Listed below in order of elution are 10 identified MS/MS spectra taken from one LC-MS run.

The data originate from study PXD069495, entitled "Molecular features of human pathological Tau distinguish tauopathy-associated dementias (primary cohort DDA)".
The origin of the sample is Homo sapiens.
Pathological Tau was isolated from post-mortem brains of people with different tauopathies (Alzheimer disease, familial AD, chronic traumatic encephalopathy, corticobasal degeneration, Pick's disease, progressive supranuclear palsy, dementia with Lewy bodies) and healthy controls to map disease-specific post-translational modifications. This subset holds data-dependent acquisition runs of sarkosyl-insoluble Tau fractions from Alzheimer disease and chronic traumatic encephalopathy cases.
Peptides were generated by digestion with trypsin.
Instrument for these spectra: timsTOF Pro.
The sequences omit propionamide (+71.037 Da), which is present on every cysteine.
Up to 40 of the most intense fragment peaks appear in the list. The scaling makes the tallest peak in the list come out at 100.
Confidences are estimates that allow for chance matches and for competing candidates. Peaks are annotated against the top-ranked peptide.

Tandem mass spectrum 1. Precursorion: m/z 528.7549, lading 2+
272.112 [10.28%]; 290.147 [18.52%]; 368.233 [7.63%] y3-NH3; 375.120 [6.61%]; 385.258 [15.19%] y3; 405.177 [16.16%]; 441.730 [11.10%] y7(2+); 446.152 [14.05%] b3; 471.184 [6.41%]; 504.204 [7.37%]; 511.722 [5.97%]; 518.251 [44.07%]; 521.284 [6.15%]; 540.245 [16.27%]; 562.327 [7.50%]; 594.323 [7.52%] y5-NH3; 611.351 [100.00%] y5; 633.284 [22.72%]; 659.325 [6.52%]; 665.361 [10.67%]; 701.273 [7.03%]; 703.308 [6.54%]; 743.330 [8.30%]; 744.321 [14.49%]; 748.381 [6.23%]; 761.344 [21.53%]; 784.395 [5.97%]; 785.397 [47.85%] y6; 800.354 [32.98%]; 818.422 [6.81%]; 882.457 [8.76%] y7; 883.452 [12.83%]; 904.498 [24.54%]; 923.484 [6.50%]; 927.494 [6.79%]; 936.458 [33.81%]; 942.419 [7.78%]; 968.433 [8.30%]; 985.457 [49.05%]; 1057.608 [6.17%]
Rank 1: CPCPEPLR
Certainty: 0.98
Not ruled out: none in contention
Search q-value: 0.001; Observed mass: 1055.495 Da

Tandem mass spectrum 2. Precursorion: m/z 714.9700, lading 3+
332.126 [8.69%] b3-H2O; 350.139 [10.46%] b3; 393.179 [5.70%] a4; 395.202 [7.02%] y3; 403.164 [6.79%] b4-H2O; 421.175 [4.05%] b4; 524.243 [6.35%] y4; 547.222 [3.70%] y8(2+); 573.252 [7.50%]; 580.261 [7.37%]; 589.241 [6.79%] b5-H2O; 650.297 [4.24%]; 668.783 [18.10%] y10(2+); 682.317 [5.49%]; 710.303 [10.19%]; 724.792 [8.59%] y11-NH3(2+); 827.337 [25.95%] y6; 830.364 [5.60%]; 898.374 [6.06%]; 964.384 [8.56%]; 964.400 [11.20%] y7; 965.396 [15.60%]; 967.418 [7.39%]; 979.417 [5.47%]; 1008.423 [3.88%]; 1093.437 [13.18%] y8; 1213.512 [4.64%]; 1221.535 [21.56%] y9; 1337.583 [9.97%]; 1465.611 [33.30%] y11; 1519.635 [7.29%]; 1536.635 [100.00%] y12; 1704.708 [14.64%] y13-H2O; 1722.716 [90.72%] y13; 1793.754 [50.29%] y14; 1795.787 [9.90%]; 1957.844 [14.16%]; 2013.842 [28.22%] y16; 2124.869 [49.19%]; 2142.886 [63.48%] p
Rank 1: EGYAWAEDKEHCEEYGR
Certainty: 0.99
Not ruled out: none in contention
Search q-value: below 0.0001; Observed mass: 2141.888 Da

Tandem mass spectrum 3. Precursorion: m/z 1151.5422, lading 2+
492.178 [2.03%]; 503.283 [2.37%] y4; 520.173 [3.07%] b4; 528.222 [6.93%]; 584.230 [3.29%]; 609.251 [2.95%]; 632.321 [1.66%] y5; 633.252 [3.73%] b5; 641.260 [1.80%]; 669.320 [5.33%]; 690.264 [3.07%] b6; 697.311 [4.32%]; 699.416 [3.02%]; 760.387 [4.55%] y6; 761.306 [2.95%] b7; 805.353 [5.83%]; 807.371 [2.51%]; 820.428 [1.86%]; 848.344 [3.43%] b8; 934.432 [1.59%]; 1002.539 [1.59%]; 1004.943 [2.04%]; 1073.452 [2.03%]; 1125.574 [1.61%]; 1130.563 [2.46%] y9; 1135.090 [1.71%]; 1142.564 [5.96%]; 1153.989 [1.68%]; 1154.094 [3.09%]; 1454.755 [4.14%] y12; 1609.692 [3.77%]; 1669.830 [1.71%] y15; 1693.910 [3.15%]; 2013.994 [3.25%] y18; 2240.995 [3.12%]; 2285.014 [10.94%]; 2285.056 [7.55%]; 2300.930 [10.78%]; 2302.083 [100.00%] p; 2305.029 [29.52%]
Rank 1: NCGCLGASPNLEQLQEENLK
Certainty: 0.90
Not ruled out: none in contention
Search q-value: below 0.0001; Observed mass: 2301.070 Da

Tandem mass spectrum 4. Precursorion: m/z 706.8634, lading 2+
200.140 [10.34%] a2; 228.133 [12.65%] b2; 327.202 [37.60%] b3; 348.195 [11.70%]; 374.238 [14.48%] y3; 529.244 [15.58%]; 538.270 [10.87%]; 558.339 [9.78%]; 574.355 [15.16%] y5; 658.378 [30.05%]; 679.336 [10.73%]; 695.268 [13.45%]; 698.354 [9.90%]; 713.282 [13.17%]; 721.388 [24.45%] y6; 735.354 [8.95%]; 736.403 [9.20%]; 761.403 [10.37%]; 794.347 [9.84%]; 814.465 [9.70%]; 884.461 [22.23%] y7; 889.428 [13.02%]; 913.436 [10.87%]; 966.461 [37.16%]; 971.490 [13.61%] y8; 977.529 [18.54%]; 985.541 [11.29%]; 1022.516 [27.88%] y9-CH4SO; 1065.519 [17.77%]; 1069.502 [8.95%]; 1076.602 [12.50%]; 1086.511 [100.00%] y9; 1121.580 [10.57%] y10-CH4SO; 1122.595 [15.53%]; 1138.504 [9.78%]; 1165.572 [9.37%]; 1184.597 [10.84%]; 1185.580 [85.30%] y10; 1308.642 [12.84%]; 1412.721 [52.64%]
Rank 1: NLVDSYM(ox)SIINK
Certainty: 0.99
Not ruled out: none in contention
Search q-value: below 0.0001; Observed mass: 1411.712 Da

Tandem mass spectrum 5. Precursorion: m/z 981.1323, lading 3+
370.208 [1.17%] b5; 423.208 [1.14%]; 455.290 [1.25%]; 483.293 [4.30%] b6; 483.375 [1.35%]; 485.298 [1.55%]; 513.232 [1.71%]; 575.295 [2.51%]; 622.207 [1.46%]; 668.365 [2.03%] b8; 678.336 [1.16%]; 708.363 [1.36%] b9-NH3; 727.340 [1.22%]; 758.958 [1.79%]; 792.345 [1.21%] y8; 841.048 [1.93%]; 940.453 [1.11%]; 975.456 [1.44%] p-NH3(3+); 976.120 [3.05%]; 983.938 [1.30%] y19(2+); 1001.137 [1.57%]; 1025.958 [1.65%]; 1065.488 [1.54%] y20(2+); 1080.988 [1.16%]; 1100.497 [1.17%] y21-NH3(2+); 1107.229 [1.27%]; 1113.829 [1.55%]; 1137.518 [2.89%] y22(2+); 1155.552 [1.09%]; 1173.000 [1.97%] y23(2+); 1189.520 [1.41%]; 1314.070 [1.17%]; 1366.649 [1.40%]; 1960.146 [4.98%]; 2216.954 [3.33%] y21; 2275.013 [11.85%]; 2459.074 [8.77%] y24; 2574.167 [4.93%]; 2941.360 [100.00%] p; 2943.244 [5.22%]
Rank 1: LGAGALNAGSYASLEDTSDKLDGTASEDGR
Certainty: 0.90
Not ruled out: none in contention
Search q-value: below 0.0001; Observed mass: 2940.375 Da

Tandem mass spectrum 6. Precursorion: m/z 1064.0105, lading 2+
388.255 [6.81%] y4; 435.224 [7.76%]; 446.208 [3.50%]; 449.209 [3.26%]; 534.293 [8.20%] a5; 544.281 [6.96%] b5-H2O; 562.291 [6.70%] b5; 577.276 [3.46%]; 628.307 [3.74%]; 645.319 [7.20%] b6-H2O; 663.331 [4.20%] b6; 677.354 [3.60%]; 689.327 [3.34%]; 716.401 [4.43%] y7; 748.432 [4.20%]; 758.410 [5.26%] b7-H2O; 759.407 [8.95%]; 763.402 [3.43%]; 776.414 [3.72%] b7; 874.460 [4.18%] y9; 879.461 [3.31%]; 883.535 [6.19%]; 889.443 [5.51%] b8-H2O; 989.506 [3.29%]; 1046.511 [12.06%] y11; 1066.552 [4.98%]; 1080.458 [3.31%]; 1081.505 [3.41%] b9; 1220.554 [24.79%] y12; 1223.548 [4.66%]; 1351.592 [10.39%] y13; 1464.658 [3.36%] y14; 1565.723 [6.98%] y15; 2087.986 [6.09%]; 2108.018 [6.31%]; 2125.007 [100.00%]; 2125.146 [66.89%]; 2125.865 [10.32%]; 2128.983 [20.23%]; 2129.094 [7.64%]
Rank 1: ELGYVTLMCGDGTNDVGALK
Certainty: 0.90
Not ruled out: none in contention
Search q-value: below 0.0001; Observed mass: 2126.006 Da

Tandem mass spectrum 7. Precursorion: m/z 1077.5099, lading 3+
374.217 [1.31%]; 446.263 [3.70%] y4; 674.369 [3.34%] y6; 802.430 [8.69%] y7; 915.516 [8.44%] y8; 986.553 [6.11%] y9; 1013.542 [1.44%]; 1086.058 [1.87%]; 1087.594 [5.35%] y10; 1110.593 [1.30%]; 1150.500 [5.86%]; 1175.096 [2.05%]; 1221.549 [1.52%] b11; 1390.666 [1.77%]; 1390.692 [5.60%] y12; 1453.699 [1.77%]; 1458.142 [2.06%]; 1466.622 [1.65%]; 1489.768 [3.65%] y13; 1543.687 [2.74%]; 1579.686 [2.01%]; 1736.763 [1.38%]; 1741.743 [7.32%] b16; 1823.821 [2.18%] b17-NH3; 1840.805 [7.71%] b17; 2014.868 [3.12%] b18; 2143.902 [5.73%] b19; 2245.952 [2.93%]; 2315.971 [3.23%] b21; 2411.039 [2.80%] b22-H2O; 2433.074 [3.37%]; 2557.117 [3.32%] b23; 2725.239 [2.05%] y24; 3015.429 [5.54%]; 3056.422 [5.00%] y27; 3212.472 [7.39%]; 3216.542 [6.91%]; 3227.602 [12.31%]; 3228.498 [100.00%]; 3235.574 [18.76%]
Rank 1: SSPSFSSLHYQDAGNYVCETALQEVEGLK
Certainty: 0.90
Not ruled out: none in contention
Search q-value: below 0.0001; Observed mass: 3229.508 Da

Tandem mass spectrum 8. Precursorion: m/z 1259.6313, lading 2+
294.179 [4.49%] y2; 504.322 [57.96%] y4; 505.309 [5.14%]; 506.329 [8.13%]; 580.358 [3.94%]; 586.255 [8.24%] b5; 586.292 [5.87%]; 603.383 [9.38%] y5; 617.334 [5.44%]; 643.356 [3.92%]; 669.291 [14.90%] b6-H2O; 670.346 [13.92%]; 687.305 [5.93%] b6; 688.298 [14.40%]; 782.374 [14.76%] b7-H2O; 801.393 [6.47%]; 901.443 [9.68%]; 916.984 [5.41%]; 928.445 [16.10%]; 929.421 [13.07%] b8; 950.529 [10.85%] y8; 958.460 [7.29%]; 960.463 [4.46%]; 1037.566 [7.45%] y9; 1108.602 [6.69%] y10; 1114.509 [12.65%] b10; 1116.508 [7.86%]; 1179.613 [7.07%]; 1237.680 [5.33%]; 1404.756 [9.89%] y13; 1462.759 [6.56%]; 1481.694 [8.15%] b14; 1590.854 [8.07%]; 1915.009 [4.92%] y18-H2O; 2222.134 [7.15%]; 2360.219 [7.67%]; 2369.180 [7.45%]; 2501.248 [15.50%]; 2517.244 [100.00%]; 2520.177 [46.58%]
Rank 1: (pyro)-QTIMETLEQGPAQASPSYVPLFK
Certainty: 0.90
Not ruled out: none in contention
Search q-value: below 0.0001; Observed mass: 2517.248 Da

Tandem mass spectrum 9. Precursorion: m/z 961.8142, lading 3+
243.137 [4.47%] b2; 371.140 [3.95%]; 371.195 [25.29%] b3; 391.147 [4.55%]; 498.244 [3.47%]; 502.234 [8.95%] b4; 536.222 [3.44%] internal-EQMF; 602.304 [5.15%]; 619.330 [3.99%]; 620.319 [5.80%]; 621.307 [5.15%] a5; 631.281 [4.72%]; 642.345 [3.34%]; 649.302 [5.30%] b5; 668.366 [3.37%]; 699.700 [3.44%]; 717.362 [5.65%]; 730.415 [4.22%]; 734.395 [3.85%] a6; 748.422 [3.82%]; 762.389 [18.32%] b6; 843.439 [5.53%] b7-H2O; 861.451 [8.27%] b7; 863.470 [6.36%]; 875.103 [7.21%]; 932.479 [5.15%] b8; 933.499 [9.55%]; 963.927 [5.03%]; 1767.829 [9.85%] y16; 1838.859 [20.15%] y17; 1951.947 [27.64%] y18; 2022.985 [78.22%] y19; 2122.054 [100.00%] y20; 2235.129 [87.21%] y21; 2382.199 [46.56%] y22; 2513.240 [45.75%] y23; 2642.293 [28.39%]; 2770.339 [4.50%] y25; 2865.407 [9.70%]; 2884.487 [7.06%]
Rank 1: LEQMFLVALADTVATTSTELDESRDK
Certainty: 0.90
Not ruled out: none in contention
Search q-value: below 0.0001; Observed mass: 2882.421 Da

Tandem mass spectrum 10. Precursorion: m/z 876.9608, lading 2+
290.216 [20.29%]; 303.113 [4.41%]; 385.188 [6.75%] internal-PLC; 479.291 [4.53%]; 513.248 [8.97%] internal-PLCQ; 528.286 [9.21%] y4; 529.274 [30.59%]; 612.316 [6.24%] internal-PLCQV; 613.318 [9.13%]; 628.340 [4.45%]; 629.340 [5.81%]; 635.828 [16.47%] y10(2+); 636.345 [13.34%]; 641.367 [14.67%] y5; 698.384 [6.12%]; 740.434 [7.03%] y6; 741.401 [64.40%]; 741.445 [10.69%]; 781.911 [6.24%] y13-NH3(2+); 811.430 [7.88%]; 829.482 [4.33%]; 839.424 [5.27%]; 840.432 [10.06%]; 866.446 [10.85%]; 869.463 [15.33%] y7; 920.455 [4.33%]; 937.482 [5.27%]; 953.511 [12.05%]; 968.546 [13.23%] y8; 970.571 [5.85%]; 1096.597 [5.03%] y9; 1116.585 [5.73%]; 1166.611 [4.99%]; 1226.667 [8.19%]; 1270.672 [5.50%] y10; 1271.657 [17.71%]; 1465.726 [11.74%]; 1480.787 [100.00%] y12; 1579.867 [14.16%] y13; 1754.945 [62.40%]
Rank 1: (ac)-MVPLCQVEVLYFAK
Certainty: 0.99
Not ruled out: none in contention
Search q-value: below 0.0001; Observed mass: 1751.907 Da